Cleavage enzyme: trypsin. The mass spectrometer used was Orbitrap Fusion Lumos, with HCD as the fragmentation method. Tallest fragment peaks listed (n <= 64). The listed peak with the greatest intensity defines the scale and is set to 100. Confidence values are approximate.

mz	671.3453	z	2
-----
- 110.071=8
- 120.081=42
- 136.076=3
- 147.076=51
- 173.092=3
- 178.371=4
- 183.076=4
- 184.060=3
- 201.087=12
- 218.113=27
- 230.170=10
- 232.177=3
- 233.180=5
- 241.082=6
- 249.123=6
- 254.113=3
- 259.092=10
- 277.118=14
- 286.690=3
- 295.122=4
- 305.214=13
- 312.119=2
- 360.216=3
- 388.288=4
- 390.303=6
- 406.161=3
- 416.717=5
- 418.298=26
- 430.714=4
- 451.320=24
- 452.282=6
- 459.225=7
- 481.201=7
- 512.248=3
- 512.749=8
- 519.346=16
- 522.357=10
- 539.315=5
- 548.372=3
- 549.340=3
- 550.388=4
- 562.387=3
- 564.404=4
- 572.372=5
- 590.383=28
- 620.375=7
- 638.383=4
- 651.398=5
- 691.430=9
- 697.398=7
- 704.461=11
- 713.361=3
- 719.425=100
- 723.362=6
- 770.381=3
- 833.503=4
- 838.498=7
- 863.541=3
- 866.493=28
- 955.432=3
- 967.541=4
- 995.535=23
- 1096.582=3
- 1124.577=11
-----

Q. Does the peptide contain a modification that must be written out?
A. The answer is yes: a TMTpro tag on the N-terminus.

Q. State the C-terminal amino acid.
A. Residue: glutamine (Q).

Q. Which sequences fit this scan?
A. [+304.2071]-LTAEFEEAQ (0.99)

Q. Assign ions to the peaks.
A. immonium F at 120.081 | y1 at 147.076 | internal-TA at 173.092 | y2-NH3 at 201.087 | y2 at 218.113 | internal-EE-H2O at 241.082 | internal-EF-CO at 249.123 | internal-EE at 259.092 | internal-EF at 277.118 | intact tag at 305.214 | a1 at 390.303 | internal-EFE at 406.161 | b1 at 418.298 | b2 at 519.346 | a3 at 562.387 | b3-H2O at 572.372 | b3 at 590.383 | a4 at 691.430 | b4 at 719.425 | a5 at 838.498 | b5 at 866.493 | a6 at 967.541 | b6 at 995.535 | a7 at 1096.582 | b7 at 1124.577